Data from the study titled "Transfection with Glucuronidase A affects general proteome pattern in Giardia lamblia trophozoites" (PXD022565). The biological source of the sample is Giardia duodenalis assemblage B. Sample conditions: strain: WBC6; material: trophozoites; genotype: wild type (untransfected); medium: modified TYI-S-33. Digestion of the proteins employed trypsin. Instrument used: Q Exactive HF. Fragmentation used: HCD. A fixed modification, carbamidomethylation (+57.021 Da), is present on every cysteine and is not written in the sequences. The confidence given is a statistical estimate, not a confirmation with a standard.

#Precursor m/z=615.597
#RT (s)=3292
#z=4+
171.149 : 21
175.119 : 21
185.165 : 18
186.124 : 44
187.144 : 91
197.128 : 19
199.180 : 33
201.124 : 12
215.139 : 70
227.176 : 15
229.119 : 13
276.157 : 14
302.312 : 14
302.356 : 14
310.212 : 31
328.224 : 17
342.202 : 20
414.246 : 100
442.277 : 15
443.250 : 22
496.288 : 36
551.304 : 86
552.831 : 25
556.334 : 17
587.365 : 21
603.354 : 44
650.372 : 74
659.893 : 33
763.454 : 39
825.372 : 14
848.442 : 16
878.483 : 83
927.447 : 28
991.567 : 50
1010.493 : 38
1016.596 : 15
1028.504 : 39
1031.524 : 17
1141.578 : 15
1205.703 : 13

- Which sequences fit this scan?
  GKPTVSNDGATIITLLDIVHPAAR, firm, 99%

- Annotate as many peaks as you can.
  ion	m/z
y4	414.25
internal TI-CO	187.14
y5	551.30
y8	878.48
y6	650.37
internal TI	215.14
y9	991.57
b2	186.12
y11++	603.35
y7	763.45
b11	1028.50
b11-H2O	1010.49
y9++	496.29
internal II-CO	199.18
y12++	659.89
internal TII-H2O	310.21
b10	927.45
y10++	552.83
internal TLLD	443.25
y1	175.12
internal LLD	342.20
internal TI-H2O	197.13
internal TII	328.22
internal II	227.18
b12	1141.58
y5++	276.16
internal LD	229.12
y11	1205.70
internal TV	201.12

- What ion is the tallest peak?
  Peak at m/z 414.246, assigned y4: the last 4 residues (PAAR), charge 1+.

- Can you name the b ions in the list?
  b2, b10, b11 and b12.

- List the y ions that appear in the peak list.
  y1, y4, y5, y6, y7, y8, y9, y10, y11 and y12.

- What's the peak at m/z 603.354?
  m/z 603.354 corresponds to y11++, i.e. the last 11 residues (TLLDIVHPAAR), charge 2+.